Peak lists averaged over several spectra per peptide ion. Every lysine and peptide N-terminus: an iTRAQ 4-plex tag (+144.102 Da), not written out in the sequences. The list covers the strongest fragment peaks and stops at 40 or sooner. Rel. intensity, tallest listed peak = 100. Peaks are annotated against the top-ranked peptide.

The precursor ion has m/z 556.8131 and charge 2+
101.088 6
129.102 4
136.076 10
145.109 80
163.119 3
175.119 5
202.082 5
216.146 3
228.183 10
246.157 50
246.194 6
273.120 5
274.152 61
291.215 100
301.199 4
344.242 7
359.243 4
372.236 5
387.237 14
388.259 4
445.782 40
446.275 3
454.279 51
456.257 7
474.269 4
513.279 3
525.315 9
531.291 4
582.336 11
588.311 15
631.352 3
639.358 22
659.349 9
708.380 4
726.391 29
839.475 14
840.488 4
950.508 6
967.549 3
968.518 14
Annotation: 291.215 [y1+], 454.279 [y2+], 525.315 [y3+], 582.336 [y4+], 639.358 [y5+], 726.391 [y6+], 839.475 [y7+], 274.152 [b1+], 387.237 [b2+], 474.269 [b3+], 531.291 [b4+], 588.311 [b5+], 659.349 [b6+], 708.380 [y6-H2O+], 456.257 [b3-H2O+], 513.279 [b4-H2O+], 246.157 [a1+], 359.243 [a2+], 446.275 [a3+], 631.352 [a6+], 202.082 [SGG internal], 273.120 [SGGA internal], 136.076 [immonium Y], 145.109 [whole tag], 840.488 [y7+ iso1]
Proposed peptide: ELSGGAYK
Assignment confidence: 99%
Modified residues: only the fixed ones
Molecular formula: C44[13C]6H81N11[15N]2O15
Monoisotopic mass: 1111.6117 Da
Intensity explained: 81%
From protein: 4-hydroxy-3-methylbut-2-en-1-yl diphosphate synthase (ferredoxin), chloroplastic (ISPG, F4K0E8)
Protein's organism: Arabidopsis thaliana

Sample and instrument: Species of origin: Arabidopsis thaliana. The technique used to fragment the peptides was HCD.